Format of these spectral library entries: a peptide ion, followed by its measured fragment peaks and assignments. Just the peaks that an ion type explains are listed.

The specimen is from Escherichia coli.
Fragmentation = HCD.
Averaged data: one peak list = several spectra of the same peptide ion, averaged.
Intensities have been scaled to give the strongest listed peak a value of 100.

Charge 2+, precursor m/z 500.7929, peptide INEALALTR
m=887.49 h=79 (y8); m=773.45 h=100 (y7); m=755.44 h=9 (y7-H2O)
m=644.41 h=86 (y6); m=573.37 h=99 (y5); m=460.29 h=79 (y4)
m=428.21 h=10 (b4); m=411.19 h=15 (b4-NH3); m=389.25 h=22 (y3)
m=372.22 h=6 (y3-NH3); m=357.18 h=22 (b3); m=340.15 h=19 (b3-NH3)
m=315.13 h=24 (internal-NEA); m=314.17 h=11 (internal-EAL); m=276.17 h=14 (y2)
m=259.14 h=14 (y2-NH3); m=244.09 h=30 (internal-NE); m=228.13 h=59 (b2)
m=226.08 h=10 (internal-NE-H2O); m=216.10 h=13 (internal-NE-CO); m=215.14 h=76 (internal-LT)
m=211.11 h=24 (b2-NH3); m=201.09 h=7 (internal-EA); m=200.14 h=21 (a2)
m=197.13 h=34 (internal-LT-H2O); m=175.12 h=77 (y1); m=173.09 h=32 (internal-EA-CO)
m=158.09 h=19 (y1-NH3); m=112.09 h=7 (R-NH3 immonium); m=102.06 h=26 (E immonium)
Chance of being right: 0.99

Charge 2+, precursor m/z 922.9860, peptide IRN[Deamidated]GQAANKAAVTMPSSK
m=1575.78 h=10 (y16); m=1460.75 h=28 (y15); m=1427.75 h=41 (b14)
m=1410.74 h=6 (b14-NH3); m=1403.77 h=7 (y14); m=1399.74 h=13 (a14)
m=1195.65 h=15 (b12); m=1096.59 h=8 (b11); m=1019.56 h=7 (y10)
m=954.50 h=8 (b9); m=914.48 h=31 (precursor-NH3(2+)); m=913.99 h=32 (precursor-H2O(2+))
m=891.45 h=9 (y9); m=820.43 h=7 (y8); m=806.41 h=5 (b16(2+))
m=749.40 h=8 (y7); m=714.38 h=10 (b14(2+)); m=712.36 h=8 (b7)
m=650.32 h=24 (y6); m=629.32 h=6 (y13-H2O(2+)); m=549.27 h=13 (y5)
m=418.23 h=100 (y4); m=400.22 h=10 (y4-H2O); m=270.19 h=22 (b2)
m=253.17 h=11 (b2-NH3); m=234.14 h=10 (y2); m=129.10 h=12 (y1-H2O)
Chance of being right: 0.98

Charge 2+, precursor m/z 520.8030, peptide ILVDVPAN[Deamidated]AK
m=814.43 h=14 (y8); m=715.37 h=21 (y7); m=600.33 h=19 (y6)
m=501.27 h=100 (y5); m=404.22 h=13 (y4); m=355.16 h=27 (internal-PAN[Deamidated]A)
m=333.18 h=49 (y3); m=328.19 h=12 (internal-LVD); m=284.12 h=35 (internal-PAN[Deamidated])
m=227.18 h=51 (b2); m=218.15 h=63 (y2); m=201.12 h=14 (y2-NH3)
m=199.18 h=96 (a2); m=147.11 h=38 (y1); m=130.09 h=20 (y1-NH3)
m=129.10 h=43 (y1-H2O)
Chance of being right: 0.99